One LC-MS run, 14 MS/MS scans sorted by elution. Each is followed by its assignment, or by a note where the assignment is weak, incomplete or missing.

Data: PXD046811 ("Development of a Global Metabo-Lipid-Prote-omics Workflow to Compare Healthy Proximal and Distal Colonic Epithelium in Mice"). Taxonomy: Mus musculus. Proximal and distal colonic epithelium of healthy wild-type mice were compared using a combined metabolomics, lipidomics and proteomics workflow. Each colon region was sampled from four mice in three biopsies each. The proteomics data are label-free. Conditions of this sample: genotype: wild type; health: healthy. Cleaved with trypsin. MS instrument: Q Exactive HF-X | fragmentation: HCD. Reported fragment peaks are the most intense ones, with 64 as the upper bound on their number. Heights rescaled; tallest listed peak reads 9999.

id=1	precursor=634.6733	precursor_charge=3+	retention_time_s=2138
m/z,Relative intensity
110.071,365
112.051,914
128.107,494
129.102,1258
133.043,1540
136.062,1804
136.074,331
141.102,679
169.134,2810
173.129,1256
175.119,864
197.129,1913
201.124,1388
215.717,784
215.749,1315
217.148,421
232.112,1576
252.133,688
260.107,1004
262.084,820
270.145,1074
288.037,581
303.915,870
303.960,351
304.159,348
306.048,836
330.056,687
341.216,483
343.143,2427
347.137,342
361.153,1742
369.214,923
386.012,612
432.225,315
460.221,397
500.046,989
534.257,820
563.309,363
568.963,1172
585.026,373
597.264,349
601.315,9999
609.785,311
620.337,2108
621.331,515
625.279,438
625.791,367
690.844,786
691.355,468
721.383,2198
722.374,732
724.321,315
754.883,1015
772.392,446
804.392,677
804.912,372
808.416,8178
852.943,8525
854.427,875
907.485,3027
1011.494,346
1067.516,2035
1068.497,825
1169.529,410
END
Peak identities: 175.12 -> y1 | 754.88 -> y14++ | 852.94 -> y16++ | 568.96 -> y16+++ | 601.32 -> y17+++ | 197.13 -> b2 | 169.13 -> a2
Sequence: VPPVQSSNSAPPRPQPSR with an M+1 precursor
Chance of being right: 60%
Runners-up: none in contention

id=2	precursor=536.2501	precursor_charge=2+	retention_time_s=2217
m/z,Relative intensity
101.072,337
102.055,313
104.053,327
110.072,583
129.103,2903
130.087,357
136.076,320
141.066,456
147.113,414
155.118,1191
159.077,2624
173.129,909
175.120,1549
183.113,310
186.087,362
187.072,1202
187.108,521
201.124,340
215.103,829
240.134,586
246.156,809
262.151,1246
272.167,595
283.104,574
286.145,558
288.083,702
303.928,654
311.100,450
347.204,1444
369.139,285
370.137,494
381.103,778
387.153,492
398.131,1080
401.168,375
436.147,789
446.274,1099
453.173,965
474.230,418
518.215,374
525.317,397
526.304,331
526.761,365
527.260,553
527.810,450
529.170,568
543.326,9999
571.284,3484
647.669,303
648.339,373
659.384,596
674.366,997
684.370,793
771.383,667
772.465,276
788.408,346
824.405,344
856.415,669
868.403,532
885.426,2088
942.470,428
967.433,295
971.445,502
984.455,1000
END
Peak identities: 175.12 -> y1 | 246.16 -> y2 | 347.20 -> y3 | 446.27 -> y4 | 543.33 -> y5 | 272.17 -> y5++ | 674.37 -> y6 | 771.38 -> y7 | 885.43 -> y8 | 187.07 -> b2 | 398.13 -> b4 | 529.17 -> b5 | 525.32 -> y5-H2O | 526.30 -> y5-NH3 | 868.40 -> y8-NH3 | 283.10 -> b3-H2O | 381.10 -> b4-NH3 | 159.08 -> a2 | 370.14 -> a4 | 173.13 -> VT-CO internal | 183.11 -> VT-H2O internal | 186.09 -> AN internal | 201.12 -> VT internal | 104.05 -> imm M
Sequence: DANN[-17.0265]MPVTAR
Chance of being right: 40%
Runners-up: DAN[-17.0265]NMPVTAR (prob. 30%)
The peaks do not settle the modification site.

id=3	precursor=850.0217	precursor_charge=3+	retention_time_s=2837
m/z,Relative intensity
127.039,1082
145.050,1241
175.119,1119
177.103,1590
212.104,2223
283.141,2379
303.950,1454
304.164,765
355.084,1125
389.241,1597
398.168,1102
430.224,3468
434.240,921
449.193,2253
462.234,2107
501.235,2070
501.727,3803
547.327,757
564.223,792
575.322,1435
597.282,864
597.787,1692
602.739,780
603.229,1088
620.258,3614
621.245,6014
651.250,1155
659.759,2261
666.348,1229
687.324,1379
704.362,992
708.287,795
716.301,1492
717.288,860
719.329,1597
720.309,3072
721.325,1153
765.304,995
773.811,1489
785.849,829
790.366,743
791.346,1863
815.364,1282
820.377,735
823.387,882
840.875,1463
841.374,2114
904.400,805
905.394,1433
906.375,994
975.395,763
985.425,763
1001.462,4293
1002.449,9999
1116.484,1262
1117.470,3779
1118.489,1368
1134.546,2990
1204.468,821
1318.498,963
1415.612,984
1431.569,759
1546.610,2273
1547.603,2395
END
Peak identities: 175.12 -> y1 | 449.19 -> y3 | 564.22 -> y4 | 621.25 -> y5 | 720.31 -> y6 | 791.35 -> y7 | 905.39 -> y8 | 1002.45 -> y9 | 501.73 -> y9++ | 1117.47 -> y10 | 430.22 -> b3 | 815.36 -> b6 | 975.40 -> b7 | 1204.47 -> b9 | 602.74 -> b9++ | 1318.50 -> b10 | 659.76 -> b10++ | 716.30 -> b11++ | 1546.61 -> b12 | 773.81 -> b12++ | 985.43 -> y9-NH3 | 651.25 -> b10-NH3++ | 765.30 -> b12-NH3++ | 906.38 -> b15-NH3++ | 212.10 -> PN internal | 283.14 -> PNA internal | 398.17 -> DPNA internal | 1547.60 -> b12 13C
Sequence: LC[+57.0215]RPC[+57.0215]QC[+57.0215]NDNIDPNAVGN[+0.9840]C[+57.0215]NR
Chance of being right: 90%
Runners-up: LC[+57.0215]RPC[+57.0215]QC[+57.0215]NDNIDPN[+0.9840]AVGNC[+57.0215]NR (prob. 5%)
The peaks do not settle the modification site.

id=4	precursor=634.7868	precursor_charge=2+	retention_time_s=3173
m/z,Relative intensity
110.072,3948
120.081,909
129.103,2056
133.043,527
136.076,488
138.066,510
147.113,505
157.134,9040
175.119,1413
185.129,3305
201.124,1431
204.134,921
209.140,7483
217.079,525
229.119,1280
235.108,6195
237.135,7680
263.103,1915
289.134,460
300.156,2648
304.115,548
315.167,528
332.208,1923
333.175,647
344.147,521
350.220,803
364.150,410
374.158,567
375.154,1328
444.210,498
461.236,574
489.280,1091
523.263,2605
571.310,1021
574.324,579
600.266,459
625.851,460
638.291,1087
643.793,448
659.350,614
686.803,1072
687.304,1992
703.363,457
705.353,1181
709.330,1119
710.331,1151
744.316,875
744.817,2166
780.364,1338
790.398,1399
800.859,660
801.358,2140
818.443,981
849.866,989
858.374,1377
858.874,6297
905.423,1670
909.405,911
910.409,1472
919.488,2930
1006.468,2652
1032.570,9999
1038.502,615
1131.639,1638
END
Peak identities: 147.11 -> y1 | 204.13 -> y2 | 333.18 -> y3 | 461.24 -> y4 | 574.32 -> y5 | 703.36 -> y6 | 790.40 -> y7 | 905.42 -> y8 | 1006.47 -> y9 | 263.10 -> b2 | 364.15 -> b3 | 129.10 -> y1-H2O | 315.17 -> y3-H2O | 444.21 -> y4-NH3 | 235.11 -> a2 | 120.08 -> imm F
Sequence: DFTDSQ[+0.9840]LQEGK
Chance of being right: 98%
Runners-up: none in contention

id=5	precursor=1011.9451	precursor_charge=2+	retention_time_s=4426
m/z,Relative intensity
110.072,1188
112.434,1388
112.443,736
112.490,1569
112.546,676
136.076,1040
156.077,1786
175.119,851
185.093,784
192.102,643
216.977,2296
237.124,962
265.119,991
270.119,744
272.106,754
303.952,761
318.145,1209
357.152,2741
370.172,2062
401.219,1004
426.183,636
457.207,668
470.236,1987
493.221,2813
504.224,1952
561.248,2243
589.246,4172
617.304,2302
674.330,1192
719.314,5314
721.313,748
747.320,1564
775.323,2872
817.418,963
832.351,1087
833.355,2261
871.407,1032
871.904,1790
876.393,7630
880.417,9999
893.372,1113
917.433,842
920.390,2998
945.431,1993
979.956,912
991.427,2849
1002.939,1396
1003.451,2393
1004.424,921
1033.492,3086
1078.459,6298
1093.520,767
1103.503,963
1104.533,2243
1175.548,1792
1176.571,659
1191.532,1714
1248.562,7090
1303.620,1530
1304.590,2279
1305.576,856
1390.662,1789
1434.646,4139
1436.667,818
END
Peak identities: 175.12 -> y1 | 493.22 -> y4 | 719.31 -> y6 | 833.36 -> y7 | 920.39 -> y8 | 991.43 -> y9 | 1078.46 -> y10 | 1191.53 -> y11 | 1248.56 -> y12 | 1434.65 -> y13 | 876.39 -> y16++ | 272.11 -> b2 | 426.18 -> b4 | 589.25 -> b5 | 775.32 -> b6 | 832.35 -> b7 | 945.43 -> b8 | 1103.50 -> b10 | 1304.59 -> b12 | 561.25 -> a5 | 917.43 -> a8 | 1002.94 -> precursor-H2O++ | 318.15 -> PGY internal | 370.17 -> ASNP internal | 504.22 -> PGYW internal | 674.33 -> PGYWGL internal | 136.08 -> imm Y
Sequence: C[+39.9949]KPGYWGLSASNPEGC[+57.0215]TR
Chance of being right: 75%
Runners-up: none in contention

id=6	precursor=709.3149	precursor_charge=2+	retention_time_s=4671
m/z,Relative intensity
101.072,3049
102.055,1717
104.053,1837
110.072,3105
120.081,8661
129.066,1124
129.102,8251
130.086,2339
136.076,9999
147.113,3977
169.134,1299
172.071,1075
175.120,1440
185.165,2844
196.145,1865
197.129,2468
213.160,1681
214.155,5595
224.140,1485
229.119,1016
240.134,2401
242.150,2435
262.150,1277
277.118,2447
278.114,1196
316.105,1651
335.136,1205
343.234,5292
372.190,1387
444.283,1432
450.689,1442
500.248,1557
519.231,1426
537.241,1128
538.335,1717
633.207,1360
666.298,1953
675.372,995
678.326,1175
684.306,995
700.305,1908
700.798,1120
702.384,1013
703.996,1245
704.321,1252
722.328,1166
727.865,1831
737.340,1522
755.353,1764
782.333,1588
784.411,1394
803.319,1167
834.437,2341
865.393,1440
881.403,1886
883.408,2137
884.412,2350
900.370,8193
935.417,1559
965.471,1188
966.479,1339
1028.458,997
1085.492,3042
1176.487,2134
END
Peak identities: 316.11 -> y2 | 633.21 -> y5 | 803.32 -> y7 | 900.37 -> y8 | 450.69 -> y8++ | 1176.49 -> y10 | 242.15 -> b2 | 224.14 -> b2-H2O | 372.19 -> b3-NH3 | 500.25 -> b4-H2O | 1085.49 -> b10-NH3 | 101.07 -> a1 | 214.16 -> a2 | 700.31 -> precursor-H2O++ | 700.80 -> precursor-NH3++ | 102.06 -> imm E | 104.05 -> imm M | 110.07 -> imm H | 120.08 -> imm F
Sequence: QIFEPGLGMEHC[+57.0215]
Chance of being right: 70%
Runners-up: none in contention

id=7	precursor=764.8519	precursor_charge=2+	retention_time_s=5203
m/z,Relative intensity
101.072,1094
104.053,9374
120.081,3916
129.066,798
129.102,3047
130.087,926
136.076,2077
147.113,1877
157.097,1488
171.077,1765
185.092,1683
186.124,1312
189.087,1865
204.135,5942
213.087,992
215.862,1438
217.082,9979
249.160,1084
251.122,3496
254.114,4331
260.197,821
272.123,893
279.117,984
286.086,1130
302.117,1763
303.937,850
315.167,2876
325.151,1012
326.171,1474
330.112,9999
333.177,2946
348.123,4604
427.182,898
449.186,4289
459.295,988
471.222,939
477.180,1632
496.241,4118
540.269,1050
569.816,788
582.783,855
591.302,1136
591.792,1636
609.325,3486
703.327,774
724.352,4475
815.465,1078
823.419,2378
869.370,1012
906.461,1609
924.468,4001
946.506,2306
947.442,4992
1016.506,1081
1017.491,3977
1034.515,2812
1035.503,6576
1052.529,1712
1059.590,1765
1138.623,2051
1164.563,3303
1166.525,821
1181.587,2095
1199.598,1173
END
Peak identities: -
Sequence: none found

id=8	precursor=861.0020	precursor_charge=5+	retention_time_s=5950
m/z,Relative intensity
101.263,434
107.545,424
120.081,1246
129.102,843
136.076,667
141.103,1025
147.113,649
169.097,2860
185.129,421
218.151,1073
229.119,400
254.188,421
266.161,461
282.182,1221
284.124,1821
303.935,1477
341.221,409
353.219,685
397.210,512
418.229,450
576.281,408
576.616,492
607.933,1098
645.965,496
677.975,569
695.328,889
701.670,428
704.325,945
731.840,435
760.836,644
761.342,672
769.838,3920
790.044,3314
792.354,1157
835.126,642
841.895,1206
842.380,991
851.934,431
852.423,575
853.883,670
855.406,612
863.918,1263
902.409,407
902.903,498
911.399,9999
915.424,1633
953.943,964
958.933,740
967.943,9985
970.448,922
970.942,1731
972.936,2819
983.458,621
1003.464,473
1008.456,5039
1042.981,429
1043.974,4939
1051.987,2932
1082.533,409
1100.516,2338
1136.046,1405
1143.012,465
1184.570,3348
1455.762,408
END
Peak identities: -
Sequence: none found

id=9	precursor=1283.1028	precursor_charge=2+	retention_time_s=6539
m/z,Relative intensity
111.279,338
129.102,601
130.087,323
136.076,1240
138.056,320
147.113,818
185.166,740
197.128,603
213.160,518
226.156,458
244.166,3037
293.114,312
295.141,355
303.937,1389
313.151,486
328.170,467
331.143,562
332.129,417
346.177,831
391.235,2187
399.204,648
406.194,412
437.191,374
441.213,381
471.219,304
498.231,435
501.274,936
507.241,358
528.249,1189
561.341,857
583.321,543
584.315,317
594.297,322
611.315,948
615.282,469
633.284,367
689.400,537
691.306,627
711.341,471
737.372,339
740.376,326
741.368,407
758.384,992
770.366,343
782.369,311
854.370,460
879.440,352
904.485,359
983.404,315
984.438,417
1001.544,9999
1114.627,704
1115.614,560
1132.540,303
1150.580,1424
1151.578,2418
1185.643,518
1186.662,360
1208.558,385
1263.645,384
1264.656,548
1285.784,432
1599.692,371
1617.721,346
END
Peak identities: 147.11 -> y1 | 406.19 -> y4 | 507.24 -> y5 | 782.37 -> y7 | 1150.58 -> y11 | 594.30 -> b5 | 129.10 -> y1-H2O | 130.09 -> y1-NH3 | 346.18 -> b3-H2O | 136.08 -> imm Y | 1151.58 -> y11 13C
Sequence: YSLVMEADSGTFLPTGLQFTGSDK with an M+1 precursor
Chance of being right: 50%
Runners-up: none in contention

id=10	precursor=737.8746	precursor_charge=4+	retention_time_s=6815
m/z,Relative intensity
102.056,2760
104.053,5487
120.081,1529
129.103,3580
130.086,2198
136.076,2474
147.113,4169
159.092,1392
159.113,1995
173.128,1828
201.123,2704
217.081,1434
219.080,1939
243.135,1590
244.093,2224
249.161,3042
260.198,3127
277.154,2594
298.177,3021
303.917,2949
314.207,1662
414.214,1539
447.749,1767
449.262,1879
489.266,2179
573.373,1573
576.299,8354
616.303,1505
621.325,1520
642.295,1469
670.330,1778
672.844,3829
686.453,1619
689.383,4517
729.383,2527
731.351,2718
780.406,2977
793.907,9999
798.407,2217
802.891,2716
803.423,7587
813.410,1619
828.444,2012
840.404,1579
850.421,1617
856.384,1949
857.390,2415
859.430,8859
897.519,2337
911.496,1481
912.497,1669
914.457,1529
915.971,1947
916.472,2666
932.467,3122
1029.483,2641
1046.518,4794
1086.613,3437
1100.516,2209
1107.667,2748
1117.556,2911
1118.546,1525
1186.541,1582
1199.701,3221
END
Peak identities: 147.11 -> y1 | 260.20 -> y2 | 489.27 -> y4 | 576.30 -> y5 | 689.38 -> y6 | 803.42 -> y7 | 932.47 -> y8 | 1046.52 -> y9 | 1117.56 -> y10 | 219.08 -> b2 | 616.30 -> b12++ | 672.84 -> b13++ | 729.38 -> b14++ | 793.91 -> b15++ | 859.43 -> b16++ | 915.97 -> b17++ | 129.10 -> y1-H2O | 130.09 -> y1-NH3 | 914.46 -> y8-H2O | 1029.48 -> y9-NH3 | 1100.52 -> y10-NH3 | 850.42 -> b16-H2O++ | 173.13 -> LS-CO internal | 201.12 -> LS internal | 243.14 -> IE internal | 244.09 -> NE internal | 102.06 -> imm E | 104.05 -> imm M | 916.47 -> b17++ 13C
Sequence: MSVGDKDKGVDVIIEMLANENLSNDLK with an M+1 precursor
Chance of being right: 90%
Runners-up: none in contention

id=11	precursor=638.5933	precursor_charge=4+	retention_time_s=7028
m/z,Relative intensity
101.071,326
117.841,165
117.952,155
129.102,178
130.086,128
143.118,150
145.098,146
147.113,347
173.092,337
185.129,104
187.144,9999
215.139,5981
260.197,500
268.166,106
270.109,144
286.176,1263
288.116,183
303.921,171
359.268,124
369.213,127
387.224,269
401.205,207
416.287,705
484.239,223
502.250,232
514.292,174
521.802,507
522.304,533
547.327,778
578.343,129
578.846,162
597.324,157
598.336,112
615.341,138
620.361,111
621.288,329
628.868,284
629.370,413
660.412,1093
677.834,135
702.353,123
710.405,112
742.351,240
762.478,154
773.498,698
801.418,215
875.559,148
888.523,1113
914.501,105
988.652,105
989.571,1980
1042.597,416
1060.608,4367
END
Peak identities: 147.11 -> y1 | 260.20 -> y2 | 187.14 -> y3++ | 762.48 -> y6 | 914.50 -> b8 | 514.29 -> b9++ | 801.42 -> b14++ | 129.10 -> y1-H2O | 130.09 -> y1-NH3
Sequence: VVTKPPYEITETGWGEFEIIIK with an M+2 precursor
Chance of being right: 90%
Runners-up: none in contention

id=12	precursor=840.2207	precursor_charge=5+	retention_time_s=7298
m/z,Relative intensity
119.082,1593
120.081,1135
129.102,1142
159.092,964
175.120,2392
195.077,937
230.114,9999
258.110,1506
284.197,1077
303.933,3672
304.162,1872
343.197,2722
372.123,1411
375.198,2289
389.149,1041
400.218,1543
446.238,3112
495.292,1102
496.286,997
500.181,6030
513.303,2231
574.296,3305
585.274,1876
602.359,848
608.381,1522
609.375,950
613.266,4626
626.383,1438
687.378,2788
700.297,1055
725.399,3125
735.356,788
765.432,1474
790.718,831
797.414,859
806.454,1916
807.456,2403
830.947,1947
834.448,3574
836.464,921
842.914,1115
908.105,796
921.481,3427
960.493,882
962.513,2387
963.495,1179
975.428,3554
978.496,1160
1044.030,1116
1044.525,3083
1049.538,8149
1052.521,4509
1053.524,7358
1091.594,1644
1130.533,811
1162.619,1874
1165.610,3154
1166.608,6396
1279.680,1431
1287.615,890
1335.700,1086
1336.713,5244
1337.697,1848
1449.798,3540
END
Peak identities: -
Sequence: not identified

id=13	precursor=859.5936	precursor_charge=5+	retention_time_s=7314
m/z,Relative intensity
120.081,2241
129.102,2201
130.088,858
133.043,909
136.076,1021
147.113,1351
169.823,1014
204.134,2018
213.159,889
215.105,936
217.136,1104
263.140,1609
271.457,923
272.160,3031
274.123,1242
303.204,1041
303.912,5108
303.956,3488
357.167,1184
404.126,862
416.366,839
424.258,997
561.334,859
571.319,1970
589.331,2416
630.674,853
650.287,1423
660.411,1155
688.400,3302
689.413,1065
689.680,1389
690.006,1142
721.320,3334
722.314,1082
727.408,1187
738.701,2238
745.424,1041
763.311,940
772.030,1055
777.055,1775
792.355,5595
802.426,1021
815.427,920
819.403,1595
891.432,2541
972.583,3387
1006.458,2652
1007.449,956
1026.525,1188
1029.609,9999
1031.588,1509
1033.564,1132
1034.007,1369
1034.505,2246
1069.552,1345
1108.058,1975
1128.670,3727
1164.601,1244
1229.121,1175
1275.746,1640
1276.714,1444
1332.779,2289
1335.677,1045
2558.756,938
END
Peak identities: 147.11 -> y1 | 650.29 -> y5 | 721.32 -> y6 | 792.36 -> y7 | 891.43 -> y8 | 1006.46 -> y9 | 1034.51 -> b17++ | 690.01 -> b17+++ | 1108.06 -> b18++ | 1164.60 -> b19++ | 1229.12 -> b20++ | 129.10 -> y1-H2O | 130.09 -> y1-NH3 | 217.14 -> a2 | 404.13 -> DC[+57.0215]Q internal | 120.08 -> imm F | 133.04 -> imm C(cam) | 136.08 -> imm Y
Sequence: MIKPFFHSLC[+57.0215]DKYSN[+0.9840]VVFLEVDVDDC[+57.0215]QDVAADC[+57.0215]EVK
Chance of being right: 75%
Runners-up: none in contention

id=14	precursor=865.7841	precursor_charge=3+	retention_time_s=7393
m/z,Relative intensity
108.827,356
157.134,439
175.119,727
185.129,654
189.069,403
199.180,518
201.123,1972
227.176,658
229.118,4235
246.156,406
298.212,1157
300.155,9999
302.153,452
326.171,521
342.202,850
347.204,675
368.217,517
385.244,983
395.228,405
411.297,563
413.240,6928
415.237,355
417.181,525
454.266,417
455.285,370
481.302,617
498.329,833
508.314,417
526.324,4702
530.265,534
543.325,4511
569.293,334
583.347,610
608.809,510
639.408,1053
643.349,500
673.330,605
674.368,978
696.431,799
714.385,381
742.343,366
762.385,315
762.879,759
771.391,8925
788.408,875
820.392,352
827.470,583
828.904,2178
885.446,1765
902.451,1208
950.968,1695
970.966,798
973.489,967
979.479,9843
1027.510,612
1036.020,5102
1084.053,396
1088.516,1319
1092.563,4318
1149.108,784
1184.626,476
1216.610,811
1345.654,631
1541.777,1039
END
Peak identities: -
Sequence: unknown